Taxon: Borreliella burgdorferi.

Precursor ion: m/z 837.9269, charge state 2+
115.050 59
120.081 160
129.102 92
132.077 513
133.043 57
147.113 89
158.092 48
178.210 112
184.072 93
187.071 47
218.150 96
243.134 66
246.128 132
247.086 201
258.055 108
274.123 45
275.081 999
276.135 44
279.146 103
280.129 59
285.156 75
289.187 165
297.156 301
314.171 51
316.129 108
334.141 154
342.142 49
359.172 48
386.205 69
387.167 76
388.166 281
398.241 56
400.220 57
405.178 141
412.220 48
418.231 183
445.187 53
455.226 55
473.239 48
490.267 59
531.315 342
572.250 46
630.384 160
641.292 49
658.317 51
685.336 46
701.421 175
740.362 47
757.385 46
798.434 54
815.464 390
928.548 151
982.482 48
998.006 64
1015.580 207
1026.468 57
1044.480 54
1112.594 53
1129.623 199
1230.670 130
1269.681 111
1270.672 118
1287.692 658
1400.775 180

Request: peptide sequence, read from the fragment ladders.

Neutral precursor mass: 1673.839 Da, from m/z 837.9269 at charge 2+.

y ions read from the C-terminal end; the starting point is water plus a proton (19.018):
y1 147.113: +128.095 = K
y2 218.150: +71.037 = A
y3 289.187: +71.037 = A
y4 418.231: +129.044 = E
y5 531.315: +113.084 = L/I
y6 630.384: +99.069 = V
y7 701.421: +71.037 = A
y8 815.464: +114.043 = N
y9 928.548: +113.084 = L/I
y10 1015.580: +87.032 = S
y11 1129.623: +114.043 = N
y12 1230.670: +101.047 = T
y13 1287.692: +57.022 = G
y14 1400.775: +113.083 = L/I
MH+ exceeds the last y ion by 274.07, corresponding to possibly C(+57.02) + N

b ladder, starting at 1.007 for a proton, read from the N-terminus:
b2 275.081: +274.074 = possibly C(+57.02) + N
b3 388.166: +113.085 = L/I
b4 445.187: +57.021 = G

So far the sequence reads <274.074>LGTNSLNAVLEAAK, with masses in place of the unread parts. L is written for L/I.

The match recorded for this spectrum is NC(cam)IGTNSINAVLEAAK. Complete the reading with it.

274.074 = NC(cam) (calculated 274.074)
Whole peptide: calculated 1673.841 Da, measured 1673.839.

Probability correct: 99%
Explained peaks: y1 (147.113) | y2 (218.150) | y3 (289.187) | y4 (418.231) | y5 (531.315) | y6 (630.384) | y7 (701.421) | y8 (815.464) | y9 (928.548) | y10 (1015.580) | y11 (1129.623) | y12 (1230.670) | y13 (1287.692) | y14 (1400.775) | b2 (275.081) | b3 (388.166) | b4 (445.187) | y1-H2O (129.102) | y4-H2O (400.220) | y8-NH3 (798.434) | y11-NH3 (1112.594) | y13-H2O (1269.681) | y13-NH3 (1270.672) | b2-NH3 (258.055) | a2 (247.086) | internal LE (243.134) | internal C(cam)I-CO (246.128) | internal C(cam)I (274.123) | internal NAV (285.156) | internal LEA (314.171) | internal IGTN (386.205) | internal INAV (398.241) | C(cam) immonium (133.043)